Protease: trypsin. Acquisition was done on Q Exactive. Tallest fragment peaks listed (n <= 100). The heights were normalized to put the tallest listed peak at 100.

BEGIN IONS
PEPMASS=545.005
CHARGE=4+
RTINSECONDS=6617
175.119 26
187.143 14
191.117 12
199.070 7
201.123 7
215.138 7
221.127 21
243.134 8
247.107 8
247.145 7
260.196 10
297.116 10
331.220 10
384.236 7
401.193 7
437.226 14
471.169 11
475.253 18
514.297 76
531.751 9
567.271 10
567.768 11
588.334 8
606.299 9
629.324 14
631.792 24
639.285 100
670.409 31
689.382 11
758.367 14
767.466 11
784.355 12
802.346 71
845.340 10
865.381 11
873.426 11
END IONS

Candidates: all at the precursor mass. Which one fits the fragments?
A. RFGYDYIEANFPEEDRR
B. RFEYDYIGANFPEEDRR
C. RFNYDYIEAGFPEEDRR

Chosen: A (RFGYDYIEANFPEEDRR). The b and y ion matches total 8 for A, 5 for B and 3 for C.

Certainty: confident, 99%
Assigned peaks: 175.119 (y1 +R) | 331.220 (y2 +R) | 401.193 (y6++) | 531.751 (y8++ +NF) | 567.271 (y9++ +A) | 631.792 (y10++ +E) | 639.285 (b5) | 802.346 (b6 +Y) | 215.138 (int(IE-CO)) | 243.134 (int(IE)) | 471.169 (int(PEED)) | 567.768 (y9++ isotope)